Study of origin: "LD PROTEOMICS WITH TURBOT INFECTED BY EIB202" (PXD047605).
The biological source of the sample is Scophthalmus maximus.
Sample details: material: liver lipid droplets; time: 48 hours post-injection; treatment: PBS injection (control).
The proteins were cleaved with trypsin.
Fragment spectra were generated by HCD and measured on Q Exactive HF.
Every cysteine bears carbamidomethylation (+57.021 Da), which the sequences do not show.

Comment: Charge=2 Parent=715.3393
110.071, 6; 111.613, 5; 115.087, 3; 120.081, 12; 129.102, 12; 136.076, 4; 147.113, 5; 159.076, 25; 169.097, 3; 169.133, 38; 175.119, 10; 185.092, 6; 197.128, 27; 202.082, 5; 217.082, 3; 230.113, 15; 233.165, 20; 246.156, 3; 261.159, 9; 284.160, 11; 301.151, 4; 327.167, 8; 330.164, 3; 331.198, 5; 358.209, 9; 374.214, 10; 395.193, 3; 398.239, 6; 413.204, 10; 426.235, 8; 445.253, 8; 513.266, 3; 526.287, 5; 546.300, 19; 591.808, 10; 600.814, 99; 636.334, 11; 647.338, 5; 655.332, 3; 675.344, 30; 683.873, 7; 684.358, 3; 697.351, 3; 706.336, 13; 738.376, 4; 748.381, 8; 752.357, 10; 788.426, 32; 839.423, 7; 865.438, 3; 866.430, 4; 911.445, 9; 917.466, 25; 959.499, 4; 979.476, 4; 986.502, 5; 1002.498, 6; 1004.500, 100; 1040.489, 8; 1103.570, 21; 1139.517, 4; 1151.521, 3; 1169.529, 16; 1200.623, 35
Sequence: FLEEYTSTTPNK (prob. 90%)
Mods: none
Molecular formula: C64H96N14O23
Calculated mass: 1428.6773 Da
Precursor mass error: -9.2 ppm
Protein: Dolichyl-diphosphooligosaccharide--protein glycosyltransferase subunit DAD1 (dad1, A0A2U9BKX5)
Taxon: Scophthalmus maximus
Assignments: [(233.165, "a2"), (1169.529, "b10"), (706.336, "parent-H2O^2"), (120.081, "imm(F)"), (129.102, "y1-H2O"), (911.445, "y8"), (358.209, "y3"), (261.159, "b2"), (1040.489, "y9"), (748.381, "y7"), (647.338, "y6"), (147.113, "y1"), (136.076, "imm(Y)"), (1151.521, "b10-H2O")]
Looks chimeric with: TGAPVSELETAGAAR (2+, m/z 715.37): b2 159.076, y1 175.119, b3 230.113, y2 246.156, b4 327.167, y4 374.214, b5 426.235, y5 445.253, b6 513.266, y6 546.300, y7 675.344, y8 788.426, y9 917.466, y10 1004.500, y11 1103.570, y12 1200.623